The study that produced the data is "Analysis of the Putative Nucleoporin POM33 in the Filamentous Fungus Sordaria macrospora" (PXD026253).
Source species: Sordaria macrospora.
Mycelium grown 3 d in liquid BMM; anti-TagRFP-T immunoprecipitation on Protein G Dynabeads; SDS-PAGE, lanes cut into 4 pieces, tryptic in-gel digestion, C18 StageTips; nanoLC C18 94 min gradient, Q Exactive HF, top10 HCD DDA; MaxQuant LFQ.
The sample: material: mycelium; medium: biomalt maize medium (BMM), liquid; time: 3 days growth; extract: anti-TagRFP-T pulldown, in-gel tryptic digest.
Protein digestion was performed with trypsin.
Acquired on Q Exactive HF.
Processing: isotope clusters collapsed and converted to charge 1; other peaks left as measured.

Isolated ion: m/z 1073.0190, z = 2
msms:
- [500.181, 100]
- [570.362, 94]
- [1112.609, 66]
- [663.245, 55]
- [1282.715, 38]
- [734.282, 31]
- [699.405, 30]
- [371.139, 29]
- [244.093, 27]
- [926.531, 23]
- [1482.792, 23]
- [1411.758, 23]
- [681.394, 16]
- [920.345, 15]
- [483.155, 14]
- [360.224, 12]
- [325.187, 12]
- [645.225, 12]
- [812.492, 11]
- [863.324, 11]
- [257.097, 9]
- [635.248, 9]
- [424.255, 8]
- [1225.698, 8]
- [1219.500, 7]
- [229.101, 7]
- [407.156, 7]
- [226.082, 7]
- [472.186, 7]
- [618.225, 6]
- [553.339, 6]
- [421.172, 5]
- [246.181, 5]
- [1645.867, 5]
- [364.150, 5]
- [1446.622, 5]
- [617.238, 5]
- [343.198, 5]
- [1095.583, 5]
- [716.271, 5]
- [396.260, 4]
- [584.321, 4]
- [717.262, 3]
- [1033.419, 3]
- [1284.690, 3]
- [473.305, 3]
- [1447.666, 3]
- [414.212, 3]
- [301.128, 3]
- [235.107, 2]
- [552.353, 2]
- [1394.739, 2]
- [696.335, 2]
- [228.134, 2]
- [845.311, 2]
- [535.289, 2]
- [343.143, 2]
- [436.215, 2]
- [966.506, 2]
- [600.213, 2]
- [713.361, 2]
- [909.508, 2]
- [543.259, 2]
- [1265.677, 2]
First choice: C(+39.99)INEYAEGIWNIEPLNVK (75%) or another sequence or form (25%)
Assigned peaks: 500.181 b4; 570.362 y5; 1112.609 y9; 663.245 b5; 1282.715 y11; 734.282 b6; 699.405 y6; 371.139 b3; 244.093 int(NE); 926.531 y8; 1482.792 y13; 1411.758 y12; 681.394 y6-H2O; 920.345 b8; 483.155 b4-NH3; 360.224 y3; 325.187 int(PLN); 812.492 y7; 863.324 b7; 257.097 b2; 635.248 a5; 424.255 int(PLNV); 1225.698 y10; 1219.500 b10; 229.101 a2; 407.156 int(NEY); 226.082 int(NE-H2O); 472.186 a4; 553.339 y5-NH3; 421.172 int(YAEG); 246.181 y2; 1645.867 y14; 364.150 int(EYA); 343.198 y3-NH3; 1095.583 y9-NH3; 716.271 b6-H2O; 473.305 y4; 414.212 int(IWN); 301.128 int(WN); 235.107 int(YA); 1394.739 y12-NH3; 228.134 int(IN); 845.311 b7-H2O; 343.143 a3; 909.508 y8-NH3; 543.259 int(WNIE)